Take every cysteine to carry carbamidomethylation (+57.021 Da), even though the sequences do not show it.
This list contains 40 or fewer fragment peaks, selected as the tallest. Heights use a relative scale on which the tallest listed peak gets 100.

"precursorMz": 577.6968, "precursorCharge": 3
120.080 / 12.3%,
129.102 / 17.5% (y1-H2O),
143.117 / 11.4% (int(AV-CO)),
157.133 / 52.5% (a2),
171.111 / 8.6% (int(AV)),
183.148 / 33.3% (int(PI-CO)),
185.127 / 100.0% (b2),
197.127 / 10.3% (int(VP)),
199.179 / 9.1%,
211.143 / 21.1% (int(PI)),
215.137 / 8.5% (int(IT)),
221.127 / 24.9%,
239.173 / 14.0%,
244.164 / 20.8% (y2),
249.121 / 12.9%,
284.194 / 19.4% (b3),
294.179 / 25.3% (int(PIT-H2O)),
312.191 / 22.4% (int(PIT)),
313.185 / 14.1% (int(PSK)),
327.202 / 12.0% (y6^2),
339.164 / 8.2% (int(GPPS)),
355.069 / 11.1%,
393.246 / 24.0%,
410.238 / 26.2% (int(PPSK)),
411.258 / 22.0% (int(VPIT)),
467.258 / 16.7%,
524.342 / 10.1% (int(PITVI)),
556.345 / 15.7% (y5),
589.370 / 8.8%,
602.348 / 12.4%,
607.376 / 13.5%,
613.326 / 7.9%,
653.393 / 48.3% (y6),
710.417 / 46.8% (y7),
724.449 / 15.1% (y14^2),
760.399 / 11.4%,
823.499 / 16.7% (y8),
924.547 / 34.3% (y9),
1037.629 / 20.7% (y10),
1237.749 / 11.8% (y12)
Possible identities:
- IAVPITVITLGPPSKPK, probability 0.99
Precursor mass error: -1.2 ppm | Matched intensity: 78% | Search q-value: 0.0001 | Source protein: Titin (TTN, Q8WZ42) | Location: 28572-28588 | Observed mass: 1730.069 Da

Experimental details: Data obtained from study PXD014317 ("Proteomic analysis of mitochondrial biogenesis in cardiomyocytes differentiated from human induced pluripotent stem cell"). The study's record names Homo sapiens and Mus musculus. The study asks which mitochondrial pathways and regulators change during differentiation and maturation of cardiomyocytes derived from human induced pluripotent stem cells. Mitochondria-enriched protein extracts from cardiomyocytes made from cardiac-fibroblast- or dermal-fibroblast-derived iPSC lines were profiled at several differentiation days (about 12 to 115), and neonatal and adult mouse hearts were profiled for comparison. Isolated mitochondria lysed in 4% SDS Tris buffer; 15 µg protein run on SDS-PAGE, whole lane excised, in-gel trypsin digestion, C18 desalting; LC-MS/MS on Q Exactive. Experimental condition: material: iPSC-derived cardiomyocytes; time: day 115 of differentiation; extract: mitochondria-enriched protein extract. Proteins were cut into peptides with trypsin. The instrument was Q Exactive.